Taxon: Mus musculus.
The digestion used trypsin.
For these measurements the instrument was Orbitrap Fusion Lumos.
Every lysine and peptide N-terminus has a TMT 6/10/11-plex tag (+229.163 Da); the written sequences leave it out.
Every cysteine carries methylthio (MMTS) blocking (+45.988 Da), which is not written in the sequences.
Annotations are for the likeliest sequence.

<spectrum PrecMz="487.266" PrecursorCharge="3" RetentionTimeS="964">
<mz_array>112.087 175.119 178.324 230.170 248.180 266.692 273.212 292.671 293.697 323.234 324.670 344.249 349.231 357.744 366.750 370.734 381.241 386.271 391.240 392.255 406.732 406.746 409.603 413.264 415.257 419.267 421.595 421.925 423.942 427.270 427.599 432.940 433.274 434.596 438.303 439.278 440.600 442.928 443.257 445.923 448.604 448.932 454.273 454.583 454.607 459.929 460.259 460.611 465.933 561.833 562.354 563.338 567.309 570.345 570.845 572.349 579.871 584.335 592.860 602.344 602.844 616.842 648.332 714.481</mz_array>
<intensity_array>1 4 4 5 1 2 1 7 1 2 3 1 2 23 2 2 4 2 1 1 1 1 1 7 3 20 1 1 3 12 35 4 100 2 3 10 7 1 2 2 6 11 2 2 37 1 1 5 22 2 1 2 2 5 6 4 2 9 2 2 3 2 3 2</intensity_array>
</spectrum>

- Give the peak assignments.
  175.12: y1 | 266.69: y2++ | 323.23: y3++ | 406.73: y4++ | 386.27: b1 | 648.33: b3 | 324.67: b3++ | 714.48: y4-H3PO4 | 357.74: y4-H3PO4++ | 415.26: y5-H3PO4++ | 584.34: b3-CH4SO | 454.61: precursor-H3PO4+++ | 465.93: precursor-CH4SO+++ | 112.09: Imm-R-NH3 | 230.17: whole tag

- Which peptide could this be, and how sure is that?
  RM[Oxidation]DS[Phospho]LKR
Confidence in the match: 99%

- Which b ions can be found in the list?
  b1 and b3.

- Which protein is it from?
  Uncharacterized protein C6orf47 homolog (D17h6s53e, Q9Z1R4), residues 86 to 92.